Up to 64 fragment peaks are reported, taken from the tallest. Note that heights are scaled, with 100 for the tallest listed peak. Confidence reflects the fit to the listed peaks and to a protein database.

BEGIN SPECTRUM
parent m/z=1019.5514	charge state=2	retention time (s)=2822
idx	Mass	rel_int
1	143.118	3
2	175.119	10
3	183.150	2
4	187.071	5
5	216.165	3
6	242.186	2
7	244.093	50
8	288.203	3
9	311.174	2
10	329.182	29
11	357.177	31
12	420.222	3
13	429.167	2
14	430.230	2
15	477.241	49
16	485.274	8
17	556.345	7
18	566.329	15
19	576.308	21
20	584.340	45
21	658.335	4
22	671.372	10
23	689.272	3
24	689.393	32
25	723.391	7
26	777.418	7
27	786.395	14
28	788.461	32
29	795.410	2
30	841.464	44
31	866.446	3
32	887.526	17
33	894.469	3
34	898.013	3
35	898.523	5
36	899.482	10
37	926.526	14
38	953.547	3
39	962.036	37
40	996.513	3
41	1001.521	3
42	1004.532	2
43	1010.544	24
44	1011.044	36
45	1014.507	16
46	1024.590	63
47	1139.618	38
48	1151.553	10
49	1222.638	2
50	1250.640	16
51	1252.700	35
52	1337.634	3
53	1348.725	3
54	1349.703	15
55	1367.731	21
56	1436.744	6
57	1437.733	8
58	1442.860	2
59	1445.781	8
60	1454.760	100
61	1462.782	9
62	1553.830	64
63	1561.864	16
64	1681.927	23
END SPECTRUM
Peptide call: DAGIKVSDIDHVVLVGGSTR (prob. 0.99)
Theoretical neutral mass: 2037.0855 Da
Error: +1.4 ppm
Matched intensity: 93%
Backbone bonds with an ion: 17 of 19
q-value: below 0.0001
Protein match: Chaperone protein DnaK (dnaK, Q0RBC4)
Neutral mass: 2037.088 Da
Assigned peaks: 175.12 (y1) | 187.07 (b2) | 242.19 (internal-IK) | 244.09 (b3) | 329.18 (a4) | 357.18 (b4) | 420.22 (y4) | 430.23 (internal-KVSD) | 477.24 (y5) | 485.27 (b5) | 556.35 (a6) | 566.33 (b6-H2O) | 576.31 (y6) | 584.34 (b6) | 671.37 (b7) | 689.39 (y7) | 723.39 (b14-NH3^2+) | 777.42 (y15^2+) | 786.40 (b8) | 788.46 (y8) | 841.46 (y16^2+) | 887.53 (y9) | 898.01 (y17^2+) | 899.48 (b9) | 926.53 (y18^2+) | 962.04 (y19^2+) | 1010.54 (precursor-H2O^2+) | 1011.04 (precursor-NH3^2+) | 1014.51 (b10) | 1024.59 (y10) | 1139.62 (y11) | 1222.64 (a12) | 1250.64 (b12) | 1252.70 (y12) | 1349.70 (b13) | 1367.73 (y13) | 1436.74 (y14-H2O) | 1437.73 (y14-NH3) | 1454.76 (y14) | 1462.78 (b14) | 1553.83 (y15) | 1561.86 (b15) | 1681.93 (y16)

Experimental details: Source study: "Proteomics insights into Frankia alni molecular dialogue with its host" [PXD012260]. Sample species: Frankia alni ACN14a. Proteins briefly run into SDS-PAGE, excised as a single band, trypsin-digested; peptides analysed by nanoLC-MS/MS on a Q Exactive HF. The sample: strain: ACN14a. Proteolysis was carried out with trypsin.